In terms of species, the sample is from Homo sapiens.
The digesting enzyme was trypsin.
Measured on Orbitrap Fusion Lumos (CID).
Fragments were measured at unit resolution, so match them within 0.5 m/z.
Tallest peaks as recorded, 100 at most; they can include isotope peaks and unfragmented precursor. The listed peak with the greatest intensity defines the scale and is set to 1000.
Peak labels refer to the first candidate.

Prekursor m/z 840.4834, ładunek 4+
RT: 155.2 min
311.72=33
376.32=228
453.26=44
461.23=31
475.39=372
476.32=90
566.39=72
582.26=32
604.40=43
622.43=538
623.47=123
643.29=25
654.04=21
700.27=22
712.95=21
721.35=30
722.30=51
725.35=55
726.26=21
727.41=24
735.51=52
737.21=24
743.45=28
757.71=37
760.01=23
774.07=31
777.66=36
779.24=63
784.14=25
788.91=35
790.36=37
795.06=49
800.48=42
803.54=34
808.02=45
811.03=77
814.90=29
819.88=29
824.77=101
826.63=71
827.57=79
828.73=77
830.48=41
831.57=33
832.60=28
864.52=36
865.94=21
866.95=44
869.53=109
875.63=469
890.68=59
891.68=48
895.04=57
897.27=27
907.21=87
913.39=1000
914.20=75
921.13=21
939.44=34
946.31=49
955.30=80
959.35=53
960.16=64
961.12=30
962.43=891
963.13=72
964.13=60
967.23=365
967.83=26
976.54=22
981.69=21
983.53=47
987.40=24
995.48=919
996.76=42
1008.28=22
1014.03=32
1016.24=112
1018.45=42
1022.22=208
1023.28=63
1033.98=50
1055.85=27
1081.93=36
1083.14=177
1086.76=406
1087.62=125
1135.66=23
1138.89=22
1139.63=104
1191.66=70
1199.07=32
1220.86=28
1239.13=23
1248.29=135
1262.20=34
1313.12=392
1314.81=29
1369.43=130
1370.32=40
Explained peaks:
- 376.32: y1
- 461.23: b4
- 475.39: y2
- 476.32: y2 iso1
- 604.40: y3-H2O
- 622.43: y3
- 623.47: y3 iso1
- 735.51: y4
- 864.52: y5
- 875.63: b19 3+
- 895.04: y11 2+
- 913.39: b20 3+
- 962.43: b21 3+
- 967.23: y19 3+
- 995.48: b22 3+
- 1016.24: y20 3+
- 1022.22: b14 2+
- 1086.76: b15 2+
- 1191.66: b17 2+
- 1248.29: b18 2+
- 1313.12: b19 2+
- 1369.43: b20 2+
Interpretation: (+42.01)-ALSM(+15.99)PLNGLK(+229.16)EEDK(+229.16)EPLIELFVK(+229.16)
Estimated confidence: 0.99
Formula: C145[13C]12H259N30[15N]3O44S; Calculated monoisotopic mass: 3357.9078 Da; Mass error: -1.0 ppm; Share of listed intensity explained: 65%; Bonds covered: 11 of 22; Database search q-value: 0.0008; Protein: Chloride intracellular channel protein 4 (CLIC4, Q9Y696); Location: 2-24; Residues whose order the peaks leave open: A1-S3, P5-E12, D13-K14, P16-L17